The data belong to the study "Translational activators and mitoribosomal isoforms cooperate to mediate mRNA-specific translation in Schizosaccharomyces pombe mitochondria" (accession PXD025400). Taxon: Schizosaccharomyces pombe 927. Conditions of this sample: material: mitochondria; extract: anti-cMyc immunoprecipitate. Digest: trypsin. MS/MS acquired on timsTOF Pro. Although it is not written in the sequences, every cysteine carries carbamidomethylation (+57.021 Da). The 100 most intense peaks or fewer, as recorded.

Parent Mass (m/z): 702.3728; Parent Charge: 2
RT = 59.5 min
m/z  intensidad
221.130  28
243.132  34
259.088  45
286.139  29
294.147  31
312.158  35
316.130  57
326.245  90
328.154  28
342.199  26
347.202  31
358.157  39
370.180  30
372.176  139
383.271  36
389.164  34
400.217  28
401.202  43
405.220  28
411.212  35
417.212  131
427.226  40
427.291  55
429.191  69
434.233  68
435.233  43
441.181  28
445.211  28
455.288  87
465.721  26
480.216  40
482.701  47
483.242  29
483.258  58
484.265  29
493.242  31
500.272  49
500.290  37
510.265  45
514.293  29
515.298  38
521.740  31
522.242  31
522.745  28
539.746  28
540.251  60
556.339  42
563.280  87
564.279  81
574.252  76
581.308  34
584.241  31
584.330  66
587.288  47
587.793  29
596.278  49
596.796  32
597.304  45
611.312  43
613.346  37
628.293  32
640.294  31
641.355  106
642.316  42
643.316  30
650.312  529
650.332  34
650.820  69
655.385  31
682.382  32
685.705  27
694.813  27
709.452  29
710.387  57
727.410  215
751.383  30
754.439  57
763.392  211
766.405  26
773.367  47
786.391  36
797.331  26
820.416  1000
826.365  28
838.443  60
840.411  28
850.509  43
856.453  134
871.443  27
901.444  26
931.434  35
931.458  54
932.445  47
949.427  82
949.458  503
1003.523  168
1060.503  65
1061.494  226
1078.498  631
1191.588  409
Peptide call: VLIEEGLSESTAR (very high)
Elemental formula: C59H102N16O23; Precursor mass error: +0.5 ppm; Matched intensity: 59%; Backbone bonds with an ion: 9 of 12; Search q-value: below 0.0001; From protein: 3-hydroxy-3-methylglutaryl-coenzyme A reductase (hmg1, Q10283); Precursor neutral mass: 1402.731 Da
Interpreted peaks: 820.416 y8 | 1078.498 y10 | 650.312 y6 | 949.458 y9 | 1191.588 y11 | 1061.494 y10-NH3 | 763.392 y7 | 372.176 internal IEE | 417.212 y4-NH3 | 641.355 b6 | 326.245 b3 | 563.280 y5 | 455.288 b4 | 434.233 y4 | 584.330 b5 | 1060.503 y10-H2O | 754.439 b7 | 427.291 a4 | 931.458 y9-H2O | 587.288 y11-H2O(2+) | 932.445 y9-NH3 | 243.132 internal IE | 389.164 internal ESTA | 347.202 y3 | 587.793 y11-H2O(2+) iso1 | 539.746 y10(2+)